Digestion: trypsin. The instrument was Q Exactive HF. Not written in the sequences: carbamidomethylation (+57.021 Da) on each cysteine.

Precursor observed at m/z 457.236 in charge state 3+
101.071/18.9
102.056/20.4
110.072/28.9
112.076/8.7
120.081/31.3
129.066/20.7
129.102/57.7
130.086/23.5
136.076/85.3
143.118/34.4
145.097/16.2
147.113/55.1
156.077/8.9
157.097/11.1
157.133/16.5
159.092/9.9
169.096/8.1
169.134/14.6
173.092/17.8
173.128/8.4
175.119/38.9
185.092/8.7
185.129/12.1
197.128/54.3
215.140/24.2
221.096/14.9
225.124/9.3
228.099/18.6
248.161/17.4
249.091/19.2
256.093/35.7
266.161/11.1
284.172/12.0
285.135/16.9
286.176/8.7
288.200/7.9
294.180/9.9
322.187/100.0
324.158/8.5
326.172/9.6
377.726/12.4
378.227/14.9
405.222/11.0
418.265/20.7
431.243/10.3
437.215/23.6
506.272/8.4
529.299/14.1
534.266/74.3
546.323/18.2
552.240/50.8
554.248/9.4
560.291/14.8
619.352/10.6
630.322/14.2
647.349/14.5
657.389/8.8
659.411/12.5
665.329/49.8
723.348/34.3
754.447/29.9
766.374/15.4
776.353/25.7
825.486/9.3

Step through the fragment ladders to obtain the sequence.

A precursor at m/z 457.236 with charge 3+ means a neutral mass of 1368.686 Da.

From a start of water plus a proton (19.018), the y ions read from the C-terminal end:
y1 147.113: +128.095 = K
y2 284.172: +137.059 = H
y3 431.243: +147.071 = F
y4 560.291: +129.048 = E
y5 723.348: +163.057 = Y
Remainder from the last y ion to MH+: 646.35 = residues left unassigned

b series (read from the N-terminus; start 1.007, a proton):
b? 405.222: +404.215 = residues left unassigned
b? 534.266: +129.044 = E
b? 647.349: +113.083 = L/I

Sequence with mass gaps: <gap 404.215>ELYEFHK. Leu and Ile weigh the same, so both are written L.

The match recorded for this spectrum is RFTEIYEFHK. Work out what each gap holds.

- RFT: calculated 404.217, observed 404.215
Total: 1368.683 Da calculated, 1368.686 Da from the precursor.

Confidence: very strong
What each peak is: 102.056 (imm E); 110.072 (imm H); 120.081 (imm F); 129.102 (y1-H2O); 130.086 (y1-NH3); 136.076 (imm Y); 147.113 (y1); 266.161 (y2-H2O); 284.172 (y2); 405.222 (b3); 431.243 (y3); 506.272 (a4); 534.266 (b4); 560.291 (y4); 630.322 (b5-NH3); 647.349 (b5); 723.348 (y5)